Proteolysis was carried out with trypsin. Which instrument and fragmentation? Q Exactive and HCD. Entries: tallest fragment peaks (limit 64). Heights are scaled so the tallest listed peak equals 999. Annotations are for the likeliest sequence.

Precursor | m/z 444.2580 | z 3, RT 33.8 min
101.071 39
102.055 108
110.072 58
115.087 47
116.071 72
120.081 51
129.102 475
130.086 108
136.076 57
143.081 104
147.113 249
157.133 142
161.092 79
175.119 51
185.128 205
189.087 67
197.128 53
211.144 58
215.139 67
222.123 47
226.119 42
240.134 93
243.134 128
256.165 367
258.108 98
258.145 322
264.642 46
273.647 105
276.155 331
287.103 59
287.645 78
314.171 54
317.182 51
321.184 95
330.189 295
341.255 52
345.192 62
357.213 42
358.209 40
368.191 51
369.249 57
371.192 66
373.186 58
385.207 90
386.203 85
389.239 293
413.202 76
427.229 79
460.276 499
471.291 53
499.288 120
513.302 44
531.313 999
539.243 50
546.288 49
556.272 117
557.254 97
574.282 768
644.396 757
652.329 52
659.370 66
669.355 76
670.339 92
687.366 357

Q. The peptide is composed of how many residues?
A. Number of residues: 12.

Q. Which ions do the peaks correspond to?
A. 147.113 [y(1) +K]; 276.155 [y(2) +E]; 389.239 [y(3) +L]; 460.276 [y(4) +A]; 531.313 [y(5) +A]; 644.396 [y(6) +L]; 189.087 [b(2) +ST]; 317.182 [b(3) +K]; 574.282 [b(5) +QE]; 287.645 [b(5)^2]; 687.366 [b(6) +I]; 129.102 [y(1)-H2O]; 130.086 [y(1)-NH3]; 258.145 [y(2)-H2O]; 513.302 [y(5)-H2O]; 427.229 [b(4)-H2O]; 556.272 [b(5)-H2O]; 557.254 [b(5)-NH3]; 669.355 [b(6)-H2O]; 670.339 [b(6)-NH3]; 161.092 [a(2)]; 546.288 [a(5)]; 659.370 [a(6)]; 115.087 [int. AA-CO]; 143.081 [int. AA]; 157.133 [int. LA-CO]; 185.128 [int. LA]; 215.139 [int. EI-CO]; 243.134 [int. EI]; 256.165 [int. LAA]; 258.108 [int. QE]; 314.171 [int. ALE]; 358.209 [int. TKQ]; 368.191 [int. KQE-H2O]; 369.249 [int. ILAA]; 371.192 [int. QEI]; 385.207 [int. AALE]; 386.203 [int. KQE]; 499.288 [int. KQEI]; 101.071 [immonium Q]; 102.055 [immonium E]

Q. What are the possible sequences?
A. STKQEILAALEK (prob. 99%)

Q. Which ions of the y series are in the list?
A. y1, y2, y3, y4, y5 and y6.

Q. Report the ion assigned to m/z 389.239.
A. The m/z 389.239 peak is y(3), meaning the last 3 residues (LEK), charge 1+.